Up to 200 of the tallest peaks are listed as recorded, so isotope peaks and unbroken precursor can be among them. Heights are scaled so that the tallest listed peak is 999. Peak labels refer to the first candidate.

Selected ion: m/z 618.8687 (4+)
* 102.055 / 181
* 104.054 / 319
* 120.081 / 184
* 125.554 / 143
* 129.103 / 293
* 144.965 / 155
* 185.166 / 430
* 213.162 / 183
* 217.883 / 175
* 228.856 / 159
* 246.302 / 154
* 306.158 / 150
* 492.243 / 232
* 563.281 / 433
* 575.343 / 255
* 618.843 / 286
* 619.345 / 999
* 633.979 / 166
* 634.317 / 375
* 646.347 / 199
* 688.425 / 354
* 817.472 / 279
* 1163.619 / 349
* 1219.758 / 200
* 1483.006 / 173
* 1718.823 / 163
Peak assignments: 575.343 y5, 688.425 y6 +L, 817.472 y7 +E, 646.347 b6, 129.103 y1-H2O, 102.055 imm E
Shortlist:
1. SKTSEIIEAVKGLSVLELSELVK, probability 60%

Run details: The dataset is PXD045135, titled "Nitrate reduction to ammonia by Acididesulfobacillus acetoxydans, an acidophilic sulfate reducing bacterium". Sampled organism(s): Acididesulfobacillus acetoxydans. Protease for the digest: trypsin. Fragment spectra were generated by HCD and measured on Orbitrap Exploris 480.